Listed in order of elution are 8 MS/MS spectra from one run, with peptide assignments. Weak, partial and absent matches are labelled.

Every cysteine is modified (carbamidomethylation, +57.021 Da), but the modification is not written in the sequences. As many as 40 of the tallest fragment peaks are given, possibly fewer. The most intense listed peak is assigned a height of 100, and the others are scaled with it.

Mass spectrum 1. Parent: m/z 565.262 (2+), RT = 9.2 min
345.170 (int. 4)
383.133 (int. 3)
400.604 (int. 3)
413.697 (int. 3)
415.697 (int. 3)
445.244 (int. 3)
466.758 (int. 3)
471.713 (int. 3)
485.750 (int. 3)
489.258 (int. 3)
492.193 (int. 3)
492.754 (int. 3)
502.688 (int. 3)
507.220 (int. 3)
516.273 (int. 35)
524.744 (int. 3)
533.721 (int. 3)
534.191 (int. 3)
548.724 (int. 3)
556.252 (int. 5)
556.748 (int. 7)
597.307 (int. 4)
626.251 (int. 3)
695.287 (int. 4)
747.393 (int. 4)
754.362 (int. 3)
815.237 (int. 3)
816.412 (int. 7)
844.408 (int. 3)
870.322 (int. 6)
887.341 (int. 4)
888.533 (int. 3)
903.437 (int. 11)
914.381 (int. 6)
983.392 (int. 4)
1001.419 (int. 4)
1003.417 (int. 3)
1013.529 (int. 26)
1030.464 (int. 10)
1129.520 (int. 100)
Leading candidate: KSS[Phospho]TQEEIK
P(correct): 0.90
PTMs: phosphorylation on S3
Protein's organism: Homo sapiens
Neutral mass: 1128.509 Da
Annotated peaks:
383.133,b3
516.273,precursor-H3PO4++
556.252,precursor-H2O++
556.748,precursor-NH3++
747.393,y6
816.412,y7-H3PO4
870.322,b7
903.437,y8-H3PO4
914.381,y7
983.392,b8
1001.419,y8
1129.520,precursor

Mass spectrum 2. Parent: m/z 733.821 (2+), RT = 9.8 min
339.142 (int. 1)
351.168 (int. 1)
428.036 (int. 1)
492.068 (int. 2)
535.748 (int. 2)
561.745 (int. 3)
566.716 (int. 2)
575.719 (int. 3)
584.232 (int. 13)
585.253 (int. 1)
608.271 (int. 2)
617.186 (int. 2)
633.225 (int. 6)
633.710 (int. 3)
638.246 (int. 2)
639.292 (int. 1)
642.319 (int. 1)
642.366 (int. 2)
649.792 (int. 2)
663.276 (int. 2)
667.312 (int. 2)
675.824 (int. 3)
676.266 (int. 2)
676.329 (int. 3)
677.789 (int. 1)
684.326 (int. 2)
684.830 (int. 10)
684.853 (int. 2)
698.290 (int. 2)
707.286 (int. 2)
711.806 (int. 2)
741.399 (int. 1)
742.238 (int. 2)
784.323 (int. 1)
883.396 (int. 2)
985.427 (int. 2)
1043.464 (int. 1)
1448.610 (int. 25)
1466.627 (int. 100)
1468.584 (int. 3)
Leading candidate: NHSSGTVSATS[Phospho]PNK
P(correct): 0.60
Alternative assignments: NHSSGTVS[Phospho]ATSPNK (0.15); NHSSGTVSAT[Phospho]SPNK (0.15)
Positional isomers that this scan does not fully resolve.
Protein's organism: Homo sapiens
Neutral mass: 1465.627 Da
Annotated peaks for the leading candidate:
339.142,b3
584.232,b6
608.271,y12++
684.830,precursor-H3PO4++
784.323,y7
883.396,y8
1466.627,precursor

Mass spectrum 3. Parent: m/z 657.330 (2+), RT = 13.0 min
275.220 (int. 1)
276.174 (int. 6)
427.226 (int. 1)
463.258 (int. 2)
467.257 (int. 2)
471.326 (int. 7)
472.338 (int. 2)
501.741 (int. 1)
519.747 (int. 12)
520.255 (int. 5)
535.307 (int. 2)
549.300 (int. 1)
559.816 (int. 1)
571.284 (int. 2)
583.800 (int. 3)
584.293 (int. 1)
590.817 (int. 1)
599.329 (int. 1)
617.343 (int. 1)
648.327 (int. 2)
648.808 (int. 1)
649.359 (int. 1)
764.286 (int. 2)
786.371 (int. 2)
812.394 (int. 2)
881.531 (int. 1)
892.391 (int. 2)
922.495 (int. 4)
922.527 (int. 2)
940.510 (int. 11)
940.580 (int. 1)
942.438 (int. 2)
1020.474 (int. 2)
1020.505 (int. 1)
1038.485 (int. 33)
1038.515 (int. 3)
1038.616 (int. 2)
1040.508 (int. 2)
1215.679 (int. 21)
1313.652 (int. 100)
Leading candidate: FKPESSS[Phospho]PVKK
P(correct): 0.50
Alternative assignments: FKPES[Phospho]SSPVKK (0.25); FKPESS[Phospho]SPVKK (0.15)
Positional isomers that this scan does not fully resolve.
Protein's organism: Homo sapiens
Neutral mass: 1312.645 Da
Annotated peaks for the leading candidate:
276.174,b2
471.326,y4
519.747,y9++
571.284,b5-H2O
583.800,y10++
648.327,precursor-H2O++
648.808,precursor-NH3++
812.394,y7
940.510,y9-H3PO4
1020.474,y9-H2O
1038.485,y9
1313.652,precursor

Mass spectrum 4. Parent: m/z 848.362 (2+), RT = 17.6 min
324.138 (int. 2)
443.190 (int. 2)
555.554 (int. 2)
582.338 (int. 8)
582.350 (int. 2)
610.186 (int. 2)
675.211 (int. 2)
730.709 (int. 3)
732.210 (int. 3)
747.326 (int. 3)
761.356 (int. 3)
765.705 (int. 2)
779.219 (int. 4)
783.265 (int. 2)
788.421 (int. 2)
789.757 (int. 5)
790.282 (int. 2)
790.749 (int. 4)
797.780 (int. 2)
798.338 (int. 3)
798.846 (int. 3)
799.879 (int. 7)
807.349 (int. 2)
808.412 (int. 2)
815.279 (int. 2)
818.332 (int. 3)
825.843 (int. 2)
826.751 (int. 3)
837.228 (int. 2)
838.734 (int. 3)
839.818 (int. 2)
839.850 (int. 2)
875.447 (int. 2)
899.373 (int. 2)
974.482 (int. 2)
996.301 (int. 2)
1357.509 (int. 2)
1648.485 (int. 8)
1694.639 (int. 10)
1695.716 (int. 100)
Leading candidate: SDATNYASHS[Phospho]PPVNR
P(correct): 0.80
Alternative assignments: SDATNYAS[Phospho]HSPPVNR (0.05)
Positional isomers that this scan does not fully resolve.
Protein's organism: Homo sapiens
Neutral mass: 1694.709 Da
Annotated peaks for the leading candidate:
582.338,y5
747.326,y13++
788.421,y7-H3PO4
839.850,precursor-NH3++
875.447,y8-H3PO4
1695.716,precursor

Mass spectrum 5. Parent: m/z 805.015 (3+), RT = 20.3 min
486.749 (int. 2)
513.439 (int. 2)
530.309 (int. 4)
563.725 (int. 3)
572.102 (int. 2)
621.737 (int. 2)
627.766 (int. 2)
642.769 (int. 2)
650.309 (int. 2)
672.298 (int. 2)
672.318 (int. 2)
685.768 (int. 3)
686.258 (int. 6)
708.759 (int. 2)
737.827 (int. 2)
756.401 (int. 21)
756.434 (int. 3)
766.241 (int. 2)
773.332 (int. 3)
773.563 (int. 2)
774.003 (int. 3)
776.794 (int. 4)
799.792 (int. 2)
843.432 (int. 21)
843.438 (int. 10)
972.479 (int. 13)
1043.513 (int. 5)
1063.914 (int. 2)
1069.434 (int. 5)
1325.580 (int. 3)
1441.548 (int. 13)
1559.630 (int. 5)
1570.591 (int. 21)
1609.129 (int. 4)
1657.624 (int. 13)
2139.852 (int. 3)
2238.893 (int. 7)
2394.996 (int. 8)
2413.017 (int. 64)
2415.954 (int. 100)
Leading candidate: TLRESDS[Phospho]AEGDEAESPEQQVR
P(correct): 0.30
Alternative assignments: TLRES[Phospho]DSAEGDEAESPEQQVR (0.30); T[Phospho]LRESDSAEGDEAESPEQQVR (0.30)
Positional isomers that this scan does not fully resolve.
Protein's organism: Homo sapiens
Neutral mass: 2412.023 Da
Annotated peaks for the leading candidate:
486.749,y8++
530.309,y4
563.725,b10++
672.298,b13-H3PO4++
685.768,b12++
756.401,y6
776.794,b14-H2O++
843.432,y7
972.479,y8
1043.513,y9
1069.434,b9
1441.548,b13
1559.630,b15-H3PO4
1570.591,b14
1657.624,b15
2139.852,b19
2238.893,b20
2413.017,precursor

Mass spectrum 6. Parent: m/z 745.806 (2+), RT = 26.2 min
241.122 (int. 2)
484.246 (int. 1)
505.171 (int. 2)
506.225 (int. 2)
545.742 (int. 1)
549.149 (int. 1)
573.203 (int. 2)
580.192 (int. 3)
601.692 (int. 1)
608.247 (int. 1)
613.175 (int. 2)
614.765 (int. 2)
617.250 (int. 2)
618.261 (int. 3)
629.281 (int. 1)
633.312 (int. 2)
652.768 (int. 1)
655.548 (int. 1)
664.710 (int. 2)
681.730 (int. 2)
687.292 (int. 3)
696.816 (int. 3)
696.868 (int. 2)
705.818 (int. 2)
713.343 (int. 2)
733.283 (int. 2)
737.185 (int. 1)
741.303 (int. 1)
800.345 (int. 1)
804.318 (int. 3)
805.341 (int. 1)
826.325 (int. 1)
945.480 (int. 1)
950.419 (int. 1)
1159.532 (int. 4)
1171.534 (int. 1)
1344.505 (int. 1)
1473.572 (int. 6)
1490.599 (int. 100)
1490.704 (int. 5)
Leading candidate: WAEYHADIY[Phospho]DK
P(correct): 0.90
PTMs: phosphorylation on Y9
Protein's organism: Homo sapiens
Neutral mass: 1489.597 Da
Annotated peaks:
505.171,y3
608.247,y9-H2O++
617.250,y9++
618.261,y4
652.768,y10++
687.292,b5
696.816,precursor-H3PO4++
733.283,y5
804.318,y6
1344.505,b10
1490.599,precursor

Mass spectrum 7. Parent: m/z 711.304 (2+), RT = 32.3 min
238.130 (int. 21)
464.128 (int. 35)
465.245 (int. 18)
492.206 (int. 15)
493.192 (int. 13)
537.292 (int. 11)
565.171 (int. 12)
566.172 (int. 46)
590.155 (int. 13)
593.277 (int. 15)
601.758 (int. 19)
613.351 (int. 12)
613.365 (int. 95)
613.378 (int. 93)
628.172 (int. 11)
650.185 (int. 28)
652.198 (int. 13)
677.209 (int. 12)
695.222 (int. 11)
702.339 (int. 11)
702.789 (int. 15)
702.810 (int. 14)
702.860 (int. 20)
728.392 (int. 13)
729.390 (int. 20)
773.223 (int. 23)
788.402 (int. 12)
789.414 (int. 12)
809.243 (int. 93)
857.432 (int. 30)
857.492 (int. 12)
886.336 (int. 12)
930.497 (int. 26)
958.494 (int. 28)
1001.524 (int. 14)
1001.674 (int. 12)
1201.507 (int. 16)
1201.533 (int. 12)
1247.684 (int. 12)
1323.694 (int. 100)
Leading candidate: YGY[Phospho]TEDPLEVR
P(correct): 0.95
PTMs: phosphorylation on Y3
Protein's organism: Homo sapiens
Neutral mass: 1420.593 Da
Annotated peaks:
464.128,b3
565.171,b4
613.365,y5
702.789,precursor-NH3++
728.392,y6
809.243,b6
857.432,y7
958.494,y8
1201.507,y9

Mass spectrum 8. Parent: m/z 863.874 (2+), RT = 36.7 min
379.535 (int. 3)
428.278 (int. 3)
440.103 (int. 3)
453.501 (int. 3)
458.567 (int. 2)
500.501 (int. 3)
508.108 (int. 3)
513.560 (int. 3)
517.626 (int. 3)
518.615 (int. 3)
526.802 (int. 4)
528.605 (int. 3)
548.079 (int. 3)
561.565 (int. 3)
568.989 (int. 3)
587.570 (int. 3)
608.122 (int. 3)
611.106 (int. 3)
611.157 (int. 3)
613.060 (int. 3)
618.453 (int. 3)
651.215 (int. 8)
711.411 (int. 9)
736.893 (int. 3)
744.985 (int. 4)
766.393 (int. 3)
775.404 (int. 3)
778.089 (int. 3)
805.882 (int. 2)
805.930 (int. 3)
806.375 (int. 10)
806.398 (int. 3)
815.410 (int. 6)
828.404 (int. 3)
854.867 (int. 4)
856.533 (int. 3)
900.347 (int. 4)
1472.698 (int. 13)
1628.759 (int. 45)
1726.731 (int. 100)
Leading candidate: SS[Phospho]PASS[Phospho]PELPWRPR
P(correct): 0.30
Alternative assignments: SS[Phospho]PAS[Phospho]SPELPWRPR (0.10); S[Phospho]SPASS[Phospho]PELPWRPR (0.10)
Positional isomers that this scan does not fully resolve.
Neutral mass: 1725.733 Da
Annotated peaks for the leading candidate:
428.278,y3
711.411,y5
854.867,precursor-H2O++
1472.698,y12
1726.731,precursor

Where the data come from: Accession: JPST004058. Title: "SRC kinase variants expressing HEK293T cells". This sample is of Homo sapiens origin. The sample: strain: HEK293T; material: cell lysate; extract: TiO2 phosphopeptide enrichment. The proteins had been digested by trypsin.